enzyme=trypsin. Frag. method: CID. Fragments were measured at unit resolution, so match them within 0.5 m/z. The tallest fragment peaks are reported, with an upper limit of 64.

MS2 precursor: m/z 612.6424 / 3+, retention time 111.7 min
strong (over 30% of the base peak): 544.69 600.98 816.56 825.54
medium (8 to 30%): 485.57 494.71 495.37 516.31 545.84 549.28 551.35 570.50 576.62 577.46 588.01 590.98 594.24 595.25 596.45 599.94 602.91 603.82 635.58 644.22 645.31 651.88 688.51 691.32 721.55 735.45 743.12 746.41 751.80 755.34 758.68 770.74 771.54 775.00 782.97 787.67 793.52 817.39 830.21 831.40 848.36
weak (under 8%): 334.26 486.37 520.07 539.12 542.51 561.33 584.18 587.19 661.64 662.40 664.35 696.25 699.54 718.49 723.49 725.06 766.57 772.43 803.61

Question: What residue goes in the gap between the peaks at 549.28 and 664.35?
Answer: Peak-to-peak difference 115.07; matches aspartate (D), residue mass 115.03.

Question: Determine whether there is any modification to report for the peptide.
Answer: Nope.

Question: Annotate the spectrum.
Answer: 816.56 [y14-H2O++]; 825.54 [y14++]; 746.41 [y6]; 645.31 [y5]; 494.71 [y8++]; 596.45 [b11++]; 775.00 [b14++]; 551.35 [y9++]; 831.40 [b15++ or b8-NH3]; 516.31 [y4]; 848.36 [b8]; 751.80 [y13++]; 549.28 [b5]; 334.26 [b3]; 664.35 [b6]

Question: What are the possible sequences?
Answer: SVFSQDALNQTEEVLR
P(correct): 99%